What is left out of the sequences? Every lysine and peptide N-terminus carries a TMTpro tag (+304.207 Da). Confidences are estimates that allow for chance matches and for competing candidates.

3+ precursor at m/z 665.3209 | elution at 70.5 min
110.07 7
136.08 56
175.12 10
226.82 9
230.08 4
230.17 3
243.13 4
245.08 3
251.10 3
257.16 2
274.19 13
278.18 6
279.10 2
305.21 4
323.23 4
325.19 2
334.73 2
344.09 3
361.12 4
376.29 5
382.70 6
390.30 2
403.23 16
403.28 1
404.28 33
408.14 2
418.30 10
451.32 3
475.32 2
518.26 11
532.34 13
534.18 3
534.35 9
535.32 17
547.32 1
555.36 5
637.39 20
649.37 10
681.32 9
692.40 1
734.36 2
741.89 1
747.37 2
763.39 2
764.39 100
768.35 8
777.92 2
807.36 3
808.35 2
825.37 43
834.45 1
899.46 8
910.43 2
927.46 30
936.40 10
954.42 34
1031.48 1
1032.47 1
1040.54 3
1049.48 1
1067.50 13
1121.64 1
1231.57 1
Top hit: VMNDYLEGSYDEVR, probability 0.99
Modified residues: only the fixed ones
Precursor mass error: -0.7 ppm
Backbone bonds with an ion: 13 of 13
Observed mass: 1992.941 Da
Interpreted peaks: 175.12 = y1, 274.19 = y2, 403.23 = y3, 518.26 = y4, 681.32 = y5, 768.35 = y6, 825.37 = y7, 954.42 = y8, 1067.50 = y9, 404.28 = b1, 535.32 = b2, 649.37 = b3, 764.39 = b4, 927.46 = b5, 1040.54 = b6, 257.16 = y2-NH3, 807.36 = y7-H2O, 808.35 = y7-NH3, 936.40 = y8-H2O, 1049.48 = y9-H2O, 747.37 = b4-NH3, 910.43 = b5-NH3, 376.29 = a1, 899.46 = a5, 230.08 = ND internal, 243.13 = LE internal, 245.08 = DE internal, 251.10 = SY internal, 279.10 = DY internal, 361.12 = MND internal, 408.14 = YDE internal, 136.08 = Imm-Y, 305.21 = intact tag

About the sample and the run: Species sampled: Bdellovibrio bacteriovorus HD100. Experimental condition: strain: HD100 and K-12 MG1655; material: cell pellet; genotype: wild type; medium: Ca/HEPES buffer. The digestion used trypsin. Source instrument: Orbitrap Fusion Lumos.